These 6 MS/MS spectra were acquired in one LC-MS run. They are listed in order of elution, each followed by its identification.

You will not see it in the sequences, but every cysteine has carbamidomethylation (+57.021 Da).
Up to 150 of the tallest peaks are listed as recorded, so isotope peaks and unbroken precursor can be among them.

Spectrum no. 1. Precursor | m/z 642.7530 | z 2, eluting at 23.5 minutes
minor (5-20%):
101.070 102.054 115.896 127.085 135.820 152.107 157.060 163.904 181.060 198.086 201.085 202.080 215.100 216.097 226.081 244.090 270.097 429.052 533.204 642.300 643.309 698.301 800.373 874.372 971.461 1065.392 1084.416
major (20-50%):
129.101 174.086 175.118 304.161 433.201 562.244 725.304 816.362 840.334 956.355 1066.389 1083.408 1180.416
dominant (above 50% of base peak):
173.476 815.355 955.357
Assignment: NSQDDYEEER, 0.99
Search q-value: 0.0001 | Order taken from the database: N1-S2
Fragment ions: immonium Q 101.070, immonium E 102.054, a2 174.086, y1 175.118, int SQ-H2O 198.086, b2 202.080, int SQ 216.097, int QD 244.090, y2 304.161, y3 433.201, y8-H2O 2+ 533.204, y4 562.244, y5 725.304, y6 840.334, y7 955.357, y7 13C 956.355, y8-H2O 1065.392, y8-NH3 1066.389, y8 1083.408, y8 13C 1084.416

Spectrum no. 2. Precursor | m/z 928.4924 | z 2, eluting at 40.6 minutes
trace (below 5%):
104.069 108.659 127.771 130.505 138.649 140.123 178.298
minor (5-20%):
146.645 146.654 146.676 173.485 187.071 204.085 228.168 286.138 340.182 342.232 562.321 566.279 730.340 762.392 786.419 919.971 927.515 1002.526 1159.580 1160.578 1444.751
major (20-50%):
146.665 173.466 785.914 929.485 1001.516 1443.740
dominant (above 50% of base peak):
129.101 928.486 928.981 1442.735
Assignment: DAVKPSVSAPAAPVASSSSK, 0.90
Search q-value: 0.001 | Order taken from the database: D1-A2, P5-V7, S8-A9, P10-A12, P13-V14, A15-K20
Fragment ions: y1-H2O 129.101, b2 187.071, int VK 228.168, b3 286.138, y6 566.279, y8 762.392, y17 2+ 785.914, y17 2+ 13C 786.419, precursor-NH3 2+ 919.971, precursor 2+ 928.486, precursor 2+ 13C 928.981, precursor 2+ 13C2 929.485, y11 1001.516, y11 13C 1002.526, y13 1159.580, y13 13C 1160.578, y16 1442.735, y16 13C 1443.740, y16 13C2 1444.751

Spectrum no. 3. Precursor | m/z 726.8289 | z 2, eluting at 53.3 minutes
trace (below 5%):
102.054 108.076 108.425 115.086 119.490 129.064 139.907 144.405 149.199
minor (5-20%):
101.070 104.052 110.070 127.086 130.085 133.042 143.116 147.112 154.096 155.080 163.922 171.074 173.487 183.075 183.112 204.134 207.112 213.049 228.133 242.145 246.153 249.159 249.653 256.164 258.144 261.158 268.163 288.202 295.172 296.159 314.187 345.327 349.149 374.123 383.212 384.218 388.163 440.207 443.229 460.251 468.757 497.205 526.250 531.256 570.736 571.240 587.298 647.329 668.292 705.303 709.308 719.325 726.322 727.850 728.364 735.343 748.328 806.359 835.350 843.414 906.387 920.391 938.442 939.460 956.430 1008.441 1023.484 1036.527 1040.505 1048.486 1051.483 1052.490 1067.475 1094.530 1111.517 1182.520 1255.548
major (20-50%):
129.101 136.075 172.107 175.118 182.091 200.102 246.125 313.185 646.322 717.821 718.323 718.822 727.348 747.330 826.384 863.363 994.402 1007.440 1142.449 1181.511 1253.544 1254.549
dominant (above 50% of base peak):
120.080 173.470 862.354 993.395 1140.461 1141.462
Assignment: QAIFMDCGFHAR, 0.99
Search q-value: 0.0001 | Order taken from the database: Q1-A2, G8-F9
Fragment ions: a1 101.070, immonium M 104.052, immonium H 110.070, immonium F 120.080, immonium C(cam) 133.042, a2 172.107, y1 175.118, b2-H2O 182.091, b2-NH3 183.075, b2 200.102, y2 246.153, int IF 261.158, b3-H2O 295.172, b3-NH3 296.159, b3 313.185, b3 13C 314.187, y3 383.212, b4-NH3 443.229, b4 460.251, y8 2+ 497.205, y9 2+ 570.736, y9 2+ 13C 571.240, y5 587.298, precursor-H2O 2+ 717.821, precursor-H2O 2+ 13C 718.323, precursor-H2O 2+ 13C2 718.822, precursor-H2O 2+ 13C3 719.325, y6 747.330, y6 13C 748.328, y7 862.354, y7 13C 863.363, y8 993.395, y8 13C 994.402, y9 1140.461, y9 13C 1141.462, y10 1253.544, y10 13C 1254.549, y10 13C2 1255.548

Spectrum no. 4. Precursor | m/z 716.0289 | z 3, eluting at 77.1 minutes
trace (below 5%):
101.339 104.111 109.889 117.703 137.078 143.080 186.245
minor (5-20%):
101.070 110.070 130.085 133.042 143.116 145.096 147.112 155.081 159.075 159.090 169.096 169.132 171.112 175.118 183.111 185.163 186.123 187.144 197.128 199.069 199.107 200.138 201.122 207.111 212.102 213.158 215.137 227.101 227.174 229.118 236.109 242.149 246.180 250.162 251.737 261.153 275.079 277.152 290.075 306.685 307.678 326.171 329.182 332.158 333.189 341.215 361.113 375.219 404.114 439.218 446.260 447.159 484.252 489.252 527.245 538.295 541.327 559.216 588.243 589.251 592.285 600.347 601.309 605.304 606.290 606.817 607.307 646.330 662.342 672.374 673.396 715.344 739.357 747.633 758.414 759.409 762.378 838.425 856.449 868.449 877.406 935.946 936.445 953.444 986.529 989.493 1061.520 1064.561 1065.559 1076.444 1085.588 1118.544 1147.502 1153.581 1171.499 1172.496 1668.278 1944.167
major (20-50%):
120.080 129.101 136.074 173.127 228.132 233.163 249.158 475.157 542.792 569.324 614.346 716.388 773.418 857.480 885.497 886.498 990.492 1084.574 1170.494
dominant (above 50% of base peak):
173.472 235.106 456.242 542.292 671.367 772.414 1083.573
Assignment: GGCEAIVDTGTSLITGPAAEVK, 0.99
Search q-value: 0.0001 | Order taken from the database: G1-C3, E4-A5, V7-L13, P17-A18
Fragment ions: y1-H2O 129.101, y1-NH3 130.085, immonium C(cam) 133.042, y1 147.112, y2 246.180, b3 275.079, y6 2+ 307.678, int CEA 361.113, y3 375.219, y4 446.260, a5 447.159, b5 475.157, b6 588.243, b6 13C 589.251, y6 614.346, y7 671.367, y7 13C 672.374, y8 772.414, y8 13C 773.418, y9 885.497, y9 13C 886.498
Likely interfering peptide: YAIPEVASPGIWK, charge 2, m/z 715.89; its peaks: b2 235.106, y2 333.189, y5 600.347, y7 758.414, y8 857.480, y9 986.529, y10 1083.573

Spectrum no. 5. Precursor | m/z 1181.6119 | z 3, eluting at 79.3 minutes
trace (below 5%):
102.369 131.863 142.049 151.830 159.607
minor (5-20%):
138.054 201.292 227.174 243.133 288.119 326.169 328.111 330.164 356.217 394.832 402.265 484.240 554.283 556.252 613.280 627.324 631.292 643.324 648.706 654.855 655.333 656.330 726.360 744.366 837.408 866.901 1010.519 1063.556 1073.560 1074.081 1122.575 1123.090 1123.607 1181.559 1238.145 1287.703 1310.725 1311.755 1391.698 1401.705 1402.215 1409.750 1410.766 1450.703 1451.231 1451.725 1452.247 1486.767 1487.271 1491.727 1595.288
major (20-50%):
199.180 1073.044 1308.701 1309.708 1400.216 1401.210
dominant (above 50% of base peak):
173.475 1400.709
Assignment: LLESEATPEVTEVPAEHSTLTPPALEQEAALAAK, 0.90
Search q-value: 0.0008 | Order taken from the database: S4-A6, P8-E12, P14-L20, P22-A30, L31-K34
Fragment ions: a2 199.180, b2 227.174, int PEV 326.169, int LES 330.164, b3 356.217, y4 402.265, b5-H2O 554.283, int PEVTE 556.252, b6 643.324, y13 2+ 654.855, b7-H2O 726.360, b7 744.366, y21 2+ 1073.044, y22 2+ 1122.575, y13 1308.701, y13 13C 1309.708, y27-NH3 2+ 1391.698, y27 2+ 1400.216, y27 2+ 13C 1400.709, y27 2+ 13C2 1401.210, y27 2+ 13C3 1401.705, y14 1409.750, y14 13C 1410.766, b28-NH3 2+ 1491.727

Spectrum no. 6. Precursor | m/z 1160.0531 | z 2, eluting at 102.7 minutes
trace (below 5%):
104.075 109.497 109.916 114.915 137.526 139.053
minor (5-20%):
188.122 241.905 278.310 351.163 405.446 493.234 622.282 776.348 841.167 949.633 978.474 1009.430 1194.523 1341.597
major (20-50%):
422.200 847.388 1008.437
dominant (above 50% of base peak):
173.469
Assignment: [-17.0265]-QPAAAAEATALFSVPDFVGDACK, 0.90
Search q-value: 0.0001 | Order taken from the database: Q1-A4, A8-L11, S13-V14, P15-K23
Fragment ions: b4 351.163, b5 422.200, b6 493.234, b7 622.282, b9-H2O 776.348, b10-H2O 847.388, b11 978.474, y9 1008.437, y11 1194.523, y12 1341.597

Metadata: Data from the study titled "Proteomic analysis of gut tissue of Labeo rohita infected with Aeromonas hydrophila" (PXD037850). Derived from Labeo rohita. Sample conditions: material: intestine tissue; treatment: vehicle (PBS injection); time: 48 hours post infection. The digest was prepared with trypsin. Mass spectrometer: Orbitrap Fusion. Fragmentation method: HCD.